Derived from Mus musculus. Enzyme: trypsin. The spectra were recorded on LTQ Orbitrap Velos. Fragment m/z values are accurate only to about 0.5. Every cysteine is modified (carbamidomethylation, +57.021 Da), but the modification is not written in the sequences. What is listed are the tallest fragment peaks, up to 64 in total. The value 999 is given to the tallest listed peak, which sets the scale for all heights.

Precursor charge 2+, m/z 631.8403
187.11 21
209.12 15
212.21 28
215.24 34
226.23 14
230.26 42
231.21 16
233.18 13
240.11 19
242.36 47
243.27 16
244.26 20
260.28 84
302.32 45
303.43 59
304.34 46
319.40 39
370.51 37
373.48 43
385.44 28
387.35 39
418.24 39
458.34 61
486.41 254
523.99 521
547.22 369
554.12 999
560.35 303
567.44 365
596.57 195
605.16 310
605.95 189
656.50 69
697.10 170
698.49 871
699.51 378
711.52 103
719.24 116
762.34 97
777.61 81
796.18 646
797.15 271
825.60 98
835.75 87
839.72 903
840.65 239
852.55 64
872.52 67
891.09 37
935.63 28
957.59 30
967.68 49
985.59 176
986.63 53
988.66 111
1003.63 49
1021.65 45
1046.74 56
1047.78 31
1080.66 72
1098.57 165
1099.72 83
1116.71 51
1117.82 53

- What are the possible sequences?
  ESPNHPDLLLK (0.99)

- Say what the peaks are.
  y2-H2O at 242.36, y2 at 260.28, y3 at 373.48, y4 at 486.41, y9^2 at 523.99, b5-H2O at 547.22, y10^2 at 567.44, y6 at 698.49, y6 iso1 at 699.51, b7 at 777.61, y7 at 835.75, b8-H2O at 872.52, b9-H2O at 985.59, b9 at 1003.63, y9 at 1046.74, y9 iso1 at 1047.78, b10-H2O at 1098.57, b10-H2O iso1 at 1099.72

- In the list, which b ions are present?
  b7 and b9.

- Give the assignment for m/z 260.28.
  The ion y2 gives the peak at m/z 260.28; it corresponds to the last 2 residues (LK), charge 1+.